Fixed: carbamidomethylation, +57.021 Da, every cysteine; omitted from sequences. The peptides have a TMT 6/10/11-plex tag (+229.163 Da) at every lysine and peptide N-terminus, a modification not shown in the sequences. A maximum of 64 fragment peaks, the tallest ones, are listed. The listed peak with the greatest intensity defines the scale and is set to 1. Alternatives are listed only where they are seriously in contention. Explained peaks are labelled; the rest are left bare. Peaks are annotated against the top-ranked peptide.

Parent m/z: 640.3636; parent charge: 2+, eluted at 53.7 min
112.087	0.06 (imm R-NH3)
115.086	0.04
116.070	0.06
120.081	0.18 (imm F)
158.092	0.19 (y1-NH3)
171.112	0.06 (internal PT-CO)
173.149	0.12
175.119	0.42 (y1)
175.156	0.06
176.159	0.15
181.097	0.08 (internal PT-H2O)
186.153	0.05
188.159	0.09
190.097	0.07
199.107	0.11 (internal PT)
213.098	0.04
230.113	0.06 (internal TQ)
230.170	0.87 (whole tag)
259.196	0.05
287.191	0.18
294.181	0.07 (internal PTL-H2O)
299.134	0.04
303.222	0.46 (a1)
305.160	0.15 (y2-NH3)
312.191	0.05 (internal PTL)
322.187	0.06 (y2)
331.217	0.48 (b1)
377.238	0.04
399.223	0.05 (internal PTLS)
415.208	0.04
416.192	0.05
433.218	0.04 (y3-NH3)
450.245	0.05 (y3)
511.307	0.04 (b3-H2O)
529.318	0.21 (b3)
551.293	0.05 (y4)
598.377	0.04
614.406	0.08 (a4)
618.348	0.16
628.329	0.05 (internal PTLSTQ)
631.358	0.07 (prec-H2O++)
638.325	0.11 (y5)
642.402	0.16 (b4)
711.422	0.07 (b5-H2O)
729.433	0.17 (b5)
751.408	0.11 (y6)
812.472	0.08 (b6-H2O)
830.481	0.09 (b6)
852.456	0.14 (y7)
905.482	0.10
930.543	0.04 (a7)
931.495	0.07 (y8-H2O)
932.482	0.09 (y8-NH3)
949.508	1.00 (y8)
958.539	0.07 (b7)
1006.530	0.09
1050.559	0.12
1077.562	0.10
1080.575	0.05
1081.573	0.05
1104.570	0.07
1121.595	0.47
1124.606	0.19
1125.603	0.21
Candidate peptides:
- TPTLSTQFR, 0.99
Molecular formula: C54[13C]4H95N14[15N]O17
Calculated monoisotopic mass: 1278.7135 Da
Intensity explained: 69%
Protein match: Myosin-VIIa (ck, Q9V3Z6)
Position in protein: 601-609
Protein's organism: Drosophila melanogaster
Residues the ladder does not order: none

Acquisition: Sample: Drosophila melanogaster. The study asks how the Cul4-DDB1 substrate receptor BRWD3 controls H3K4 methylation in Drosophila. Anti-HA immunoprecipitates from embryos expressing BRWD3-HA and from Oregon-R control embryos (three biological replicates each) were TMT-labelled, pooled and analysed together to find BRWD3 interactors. Sample conditions: material: embryos; time: 18-24 h after egg laying; extract: anti-HA immunoprecipitation; mixed conditions: BRWD3-HA IP and Oregon-R control IP, 3 replicates each. Proteins were digested with trypsin. Fragment spectra were generated by HCD and measured on Orbitrap Fusion.